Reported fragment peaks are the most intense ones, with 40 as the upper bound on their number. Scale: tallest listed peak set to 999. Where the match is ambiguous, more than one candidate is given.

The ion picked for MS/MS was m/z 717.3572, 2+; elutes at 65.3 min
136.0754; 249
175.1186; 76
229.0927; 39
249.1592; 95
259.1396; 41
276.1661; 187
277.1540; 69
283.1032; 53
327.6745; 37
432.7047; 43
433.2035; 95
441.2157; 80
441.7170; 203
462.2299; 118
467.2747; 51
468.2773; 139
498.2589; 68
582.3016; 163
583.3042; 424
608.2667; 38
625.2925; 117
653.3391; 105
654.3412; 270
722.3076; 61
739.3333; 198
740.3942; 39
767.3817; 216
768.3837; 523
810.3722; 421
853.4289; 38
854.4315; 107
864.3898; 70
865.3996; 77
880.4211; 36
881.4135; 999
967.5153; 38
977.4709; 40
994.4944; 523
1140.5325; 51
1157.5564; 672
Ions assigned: -
Sequence: no confident match
Measured neutral mass: 1432.700 Da
Several fragments fit a peptide of similar m/z: [TMTpro]-YDANNIYLAANYGETR [z=3] - y1 175.12, y2 276.17, y4 462.23, b2 583.30, y5 625.29, b3 654.34, y6 739.33, b4 768.38, y7 810.37, y8 881.41, y9 994.49, y10 1157.56

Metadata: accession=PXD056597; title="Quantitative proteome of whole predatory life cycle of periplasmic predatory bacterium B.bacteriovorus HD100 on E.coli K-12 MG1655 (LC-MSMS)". Species: Bdellovibrio bacteriovorus HD100. Enzyme: trypsin. Source instrument: Orbitrap Fusion Lumos.